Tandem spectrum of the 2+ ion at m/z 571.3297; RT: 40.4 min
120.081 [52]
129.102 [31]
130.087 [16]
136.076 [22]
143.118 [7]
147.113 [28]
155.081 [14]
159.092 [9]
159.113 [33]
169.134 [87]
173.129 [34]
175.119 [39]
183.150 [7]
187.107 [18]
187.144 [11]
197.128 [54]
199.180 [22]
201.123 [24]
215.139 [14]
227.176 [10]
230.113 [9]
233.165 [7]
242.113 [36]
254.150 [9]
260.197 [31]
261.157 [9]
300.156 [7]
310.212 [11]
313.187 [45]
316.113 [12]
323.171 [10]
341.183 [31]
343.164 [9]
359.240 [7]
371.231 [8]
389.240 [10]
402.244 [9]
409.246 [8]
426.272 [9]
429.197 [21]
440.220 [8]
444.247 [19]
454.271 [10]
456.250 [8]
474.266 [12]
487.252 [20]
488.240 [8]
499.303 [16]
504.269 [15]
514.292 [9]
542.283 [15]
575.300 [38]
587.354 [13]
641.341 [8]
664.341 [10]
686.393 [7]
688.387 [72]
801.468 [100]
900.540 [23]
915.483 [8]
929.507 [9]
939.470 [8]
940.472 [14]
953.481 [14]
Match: SGPVILADEIK, 99%
Precursor error: +5.1 ppm; Bond coverage: 9 of 10; Stretches of unproven order: S1-G2
Annotation: 129.102 -> y1-H2O, 130.087 -> y1-NH3, 147.113 -> y1, 242.113 -> b3, 254.150 -> internal GPV, 260.197 -> y2, 300.156 -> internal LAD, 310.212 -> internal PVI, 313.187 -> a4, 316.113 -> internal ADE, 323.171 -> b4-H2O, 341.183 -> b4, 371.231 -> y3-H2O, 389.240 -> y3, 426.272 -> a5, 429.197 -> internal LADE, 454.271 -> b5, 499.303 -> y9²⁺, 504.269 -> y4, 575.300 -> y5, 688.387 -> y6, 801.468 -> y7, 900.540 -> y8

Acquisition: The specimen is from Homo sapiens. Sample details: strain: HBMEC (human brain microvascular endothelial cells). The proteins underwent trypsin digestion. Peptides were fragmented with HCD and the spectra were recorded on Q Exactive HF.